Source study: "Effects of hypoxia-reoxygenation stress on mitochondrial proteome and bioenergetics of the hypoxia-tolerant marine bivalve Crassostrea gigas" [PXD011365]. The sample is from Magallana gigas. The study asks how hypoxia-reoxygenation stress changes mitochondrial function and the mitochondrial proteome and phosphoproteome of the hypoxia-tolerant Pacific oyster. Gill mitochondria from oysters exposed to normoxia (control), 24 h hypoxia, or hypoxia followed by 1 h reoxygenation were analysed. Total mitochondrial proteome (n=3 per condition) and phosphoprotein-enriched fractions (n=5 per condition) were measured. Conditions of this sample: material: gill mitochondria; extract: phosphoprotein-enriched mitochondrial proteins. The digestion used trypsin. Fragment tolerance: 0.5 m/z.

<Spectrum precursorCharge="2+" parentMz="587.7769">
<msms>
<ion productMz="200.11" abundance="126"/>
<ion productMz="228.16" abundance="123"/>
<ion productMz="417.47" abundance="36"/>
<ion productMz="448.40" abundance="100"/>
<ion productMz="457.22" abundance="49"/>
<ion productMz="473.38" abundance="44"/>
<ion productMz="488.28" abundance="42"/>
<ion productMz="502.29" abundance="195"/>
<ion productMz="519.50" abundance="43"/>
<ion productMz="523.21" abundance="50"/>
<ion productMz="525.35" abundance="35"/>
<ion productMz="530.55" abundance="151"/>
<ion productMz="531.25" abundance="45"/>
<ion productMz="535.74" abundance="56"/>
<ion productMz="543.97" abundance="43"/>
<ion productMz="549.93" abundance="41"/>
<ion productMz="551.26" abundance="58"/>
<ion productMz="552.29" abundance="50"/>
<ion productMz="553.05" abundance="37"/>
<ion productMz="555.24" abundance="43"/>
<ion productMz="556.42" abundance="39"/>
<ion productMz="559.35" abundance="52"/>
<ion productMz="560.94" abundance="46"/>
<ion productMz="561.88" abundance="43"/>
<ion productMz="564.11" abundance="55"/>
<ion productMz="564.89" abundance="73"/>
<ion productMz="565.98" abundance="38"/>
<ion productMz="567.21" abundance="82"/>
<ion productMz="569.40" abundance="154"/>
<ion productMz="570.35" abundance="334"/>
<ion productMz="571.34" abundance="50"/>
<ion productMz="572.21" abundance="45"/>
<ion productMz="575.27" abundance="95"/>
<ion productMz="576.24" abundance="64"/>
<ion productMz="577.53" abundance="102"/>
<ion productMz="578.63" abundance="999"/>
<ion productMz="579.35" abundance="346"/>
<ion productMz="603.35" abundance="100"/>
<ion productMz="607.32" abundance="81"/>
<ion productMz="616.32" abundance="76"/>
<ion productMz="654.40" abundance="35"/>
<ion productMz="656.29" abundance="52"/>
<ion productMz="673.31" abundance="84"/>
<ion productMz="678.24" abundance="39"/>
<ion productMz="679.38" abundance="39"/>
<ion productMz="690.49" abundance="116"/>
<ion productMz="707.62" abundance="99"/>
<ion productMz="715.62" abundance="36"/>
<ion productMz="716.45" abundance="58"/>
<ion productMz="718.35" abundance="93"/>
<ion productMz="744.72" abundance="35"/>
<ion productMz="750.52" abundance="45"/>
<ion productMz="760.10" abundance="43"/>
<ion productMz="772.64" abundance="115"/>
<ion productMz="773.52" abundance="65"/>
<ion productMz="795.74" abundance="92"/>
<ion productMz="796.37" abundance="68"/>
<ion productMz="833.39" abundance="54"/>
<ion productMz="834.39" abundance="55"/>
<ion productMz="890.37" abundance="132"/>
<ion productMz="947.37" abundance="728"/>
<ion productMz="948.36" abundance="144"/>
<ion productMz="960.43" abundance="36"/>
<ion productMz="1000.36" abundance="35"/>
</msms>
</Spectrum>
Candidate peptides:
1. NLGGDDTPMVR	99%
PTMs: none | Elemental formula: C47H79N15O18S | Theoretical neutral mass: 1173.5448 Da | Mass error: -4.7 ppm | Matched intensity: 46% | Backbone bonds with an ion: 7 of 10 | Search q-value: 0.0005 | Residues whose order the peaks leave open: N1-L2, P8-V10
Annotation: 502.29 y4, 603.35 y5, 718.35 y6, 833.39 y7, 890.37 y8, 947.37 y9, 228.16 b2, 457.22 b5, 572.21 b6, 673.31 b7, 1000.36 b10, 555.24 b6-NH3, 656.29 b7-NH3, 200.11 a2, 578.63 parent-H2O 2+, 948.36 y9 isotope